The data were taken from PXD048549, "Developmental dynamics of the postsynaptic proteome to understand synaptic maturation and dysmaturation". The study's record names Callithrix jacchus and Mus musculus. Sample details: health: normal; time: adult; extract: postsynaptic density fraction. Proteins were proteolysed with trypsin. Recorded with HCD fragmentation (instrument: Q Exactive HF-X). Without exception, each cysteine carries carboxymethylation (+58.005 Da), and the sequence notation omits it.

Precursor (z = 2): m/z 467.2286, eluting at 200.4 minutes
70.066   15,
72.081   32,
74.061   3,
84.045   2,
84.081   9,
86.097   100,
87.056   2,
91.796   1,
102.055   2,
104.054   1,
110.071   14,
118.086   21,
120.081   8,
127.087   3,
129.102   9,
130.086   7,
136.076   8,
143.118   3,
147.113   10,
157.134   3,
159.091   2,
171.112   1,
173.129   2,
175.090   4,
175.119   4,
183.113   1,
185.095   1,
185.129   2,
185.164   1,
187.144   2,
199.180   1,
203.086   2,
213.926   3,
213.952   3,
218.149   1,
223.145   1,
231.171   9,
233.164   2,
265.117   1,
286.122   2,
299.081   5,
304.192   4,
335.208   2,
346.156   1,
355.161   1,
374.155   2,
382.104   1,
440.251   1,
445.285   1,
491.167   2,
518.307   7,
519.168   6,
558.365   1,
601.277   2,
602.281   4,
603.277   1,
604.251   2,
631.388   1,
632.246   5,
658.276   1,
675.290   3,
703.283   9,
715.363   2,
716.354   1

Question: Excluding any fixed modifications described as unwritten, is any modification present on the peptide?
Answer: No, none to report.

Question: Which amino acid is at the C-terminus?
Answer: It is valine (V).

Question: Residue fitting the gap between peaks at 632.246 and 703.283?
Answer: Gap of 71.037 observed, consistent with residue mass 71.037 for alanine (A).

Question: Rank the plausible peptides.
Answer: HCGYLALV
Chance of being right: 0.95

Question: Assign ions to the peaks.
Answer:
- 72.081: imm(V)
- 86.097: imm(L/I)
- 110.071: imm(H)
- 118.086: y_1
- 136.076: imm(Y)
- 157.134: int LA-CO
- 185.129: int LA
- 231.171: y_2
- 299.081: b_2
- 382.104: int CGY
- 491.167: a_4
- 519.168: b_4
- 604.251: a_5
- 632.246: b_5
- 675.290: a_6
- 703.283: b_6

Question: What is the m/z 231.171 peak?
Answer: That's y_2 at m/z 231.171, in other words the last 2 residues (LV), charge 1+.